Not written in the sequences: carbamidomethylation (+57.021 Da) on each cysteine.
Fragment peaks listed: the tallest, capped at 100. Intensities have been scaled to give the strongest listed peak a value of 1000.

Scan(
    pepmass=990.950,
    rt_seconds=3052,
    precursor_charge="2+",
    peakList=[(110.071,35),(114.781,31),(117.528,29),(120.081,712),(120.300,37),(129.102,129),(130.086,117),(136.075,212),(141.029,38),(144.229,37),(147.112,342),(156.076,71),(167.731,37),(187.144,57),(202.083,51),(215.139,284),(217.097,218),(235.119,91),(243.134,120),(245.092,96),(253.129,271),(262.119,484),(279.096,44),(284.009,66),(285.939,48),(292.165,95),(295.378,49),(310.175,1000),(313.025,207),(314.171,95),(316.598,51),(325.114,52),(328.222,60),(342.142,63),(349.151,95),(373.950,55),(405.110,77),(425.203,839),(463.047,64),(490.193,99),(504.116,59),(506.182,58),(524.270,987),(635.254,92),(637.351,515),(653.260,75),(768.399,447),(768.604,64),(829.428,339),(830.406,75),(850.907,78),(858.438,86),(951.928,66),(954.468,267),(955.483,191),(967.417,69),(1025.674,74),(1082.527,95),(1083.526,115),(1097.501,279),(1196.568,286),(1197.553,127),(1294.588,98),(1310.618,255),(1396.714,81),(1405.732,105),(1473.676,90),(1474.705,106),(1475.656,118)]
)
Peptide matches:
#1 FNSGTYNNQWMIVDYK with an M+1 precursor: fairly high, 90%
Formula: C90H126N22O27S
Calculated monoisotopic mass: 1978.8883 Da
Explained intensity: 63%
Cleavages seen: 13 of 15
Species: Homo sapiens
Neutral mass: 1979.885 Da (M+1 peak)
Peak labels: 147.11 (y1), 310.18 (y2), 425.20 (y3), 524.27 (y4), 637.35 (y5), 768.40 (y6), 954.47 (y7), 1082.53 (y8), 1196.57 (y9), 1310.62 (y10), 1473.68 (y11), 262.12 (b2), 349.15 (b3), 129.10 (y1-H2O), 130.09 (y1-NH3), 292.17 (y2-H2O), 245.09 (b2-NH3), 490.19 (b5-NH3), 653.26 (b6-NH3), 202.08 (internal-NS), 279.10 (internal-DY), 120.08 (immonium F), 136.08 (immonium Y), 1083.53 (y8 13C)

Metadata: The sample is from Homo sapiens. Digestion was done with trypsin. The experiment used HCD for fragmentation.